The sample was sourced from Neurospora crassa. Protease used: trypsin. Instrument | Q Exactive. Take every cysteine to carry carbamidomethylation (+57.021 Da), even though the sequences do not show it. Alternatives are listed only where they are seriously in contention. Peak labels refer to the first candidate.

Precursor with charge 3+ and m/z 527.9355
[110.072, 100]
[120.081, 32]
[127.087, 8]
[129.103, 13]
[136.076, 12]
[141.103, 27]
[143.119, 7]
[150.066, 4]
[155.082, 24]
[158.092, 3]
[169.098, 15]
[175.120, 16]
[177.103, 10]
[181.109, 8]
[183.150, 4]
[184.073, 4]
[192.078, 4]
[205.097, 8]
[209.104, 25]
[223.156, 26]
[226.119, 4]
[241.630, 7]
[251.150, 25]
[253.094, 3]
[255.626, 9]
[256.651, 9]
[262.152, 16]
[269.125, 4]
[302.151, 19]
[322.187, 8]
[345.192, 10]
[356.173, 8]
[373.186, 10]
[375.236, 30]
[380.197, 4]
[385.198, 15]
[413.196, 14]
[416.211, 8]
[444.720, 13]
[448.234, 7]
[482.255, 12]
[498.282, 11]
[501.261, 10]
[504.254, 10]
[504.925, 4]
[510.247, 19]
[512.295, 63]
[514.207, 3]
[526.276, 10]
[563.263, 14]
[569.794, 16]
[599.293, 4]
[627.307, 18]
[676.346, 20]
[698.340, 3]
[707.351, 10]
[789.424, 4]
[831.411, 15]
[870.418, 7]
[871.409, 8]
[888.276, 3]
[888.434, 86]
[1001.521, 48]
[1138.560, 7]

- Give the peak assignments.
  y1 +R at 175.120, y2 +S at 262.152, y3 +L at 375.236, y4 +H at 512.295, y4++ at 256.651, y7 +GFD at 831.411, y7++ at 416.211, y8 +G at 888.434, y8++ at 444.720, y9 +L at 1001.521, y9++ at 501.261, y10 +H at 1138.560, y10++ at 569.794, y13++ +GFA at 707.351, y14+++ +P at 504.254, b2 +AP at 169.098, b3 +G at 226.119, b4 +F at 373.186, y1-NH3 at 158.092, y8-H2O at 870.418, y8-NH3 at 871.409, y13-H2O++ at 698.340, b7-H2O at 676.346, a2 at 141.103, a4 at 345.192, PG-CO internal at 127.087, PG internal at 155.082, GF-CO internal at 177.103, AH-CO internal at 181.109, GF internal at 205.097, AH internal at 209.104, HL-CO internal at 223.156, HL internal at 251.150, DH internal at 253.094, PGF internal at 302.151, AHL internal at 322.187, FAH internal at 356.173, GFAH internal at 413.196, PGFAH internal at 510.247, imm H at 110.072, imm F at 120.081

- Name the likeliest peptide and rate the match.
  APGFAHLGGFDHLSR, near certain